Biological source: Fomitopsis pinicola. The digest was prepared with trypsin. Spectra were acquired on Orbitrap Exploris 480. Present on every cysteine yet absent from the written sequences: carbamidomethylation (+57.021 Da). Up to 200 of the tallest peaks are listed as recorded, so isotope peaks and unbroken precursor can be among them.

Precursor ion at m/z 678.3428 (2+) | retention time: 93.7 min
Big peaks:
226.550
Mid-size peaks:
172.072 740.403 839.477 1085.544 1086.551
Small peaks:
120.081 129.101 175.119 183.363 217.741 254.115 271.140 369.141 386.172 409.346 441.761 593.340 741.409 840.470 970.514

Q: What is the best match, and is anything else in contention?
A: NGVDMVFASFIR [almost certain, 99%]

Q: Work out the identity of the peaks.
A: 175.119 is y1 | 593.340 is y5 | 740.403 is y6 | 839.477 is y7 | 970.514 is y8 | 1085.544 is y9 | 172.072 is b2 | 271.140 is b3 | 254.115 is b3-NH3 | 369.141 is b4-NH3 | 120.081 is imm F | 741.409 is y6 iso1 | 1086.551 is y9 iso1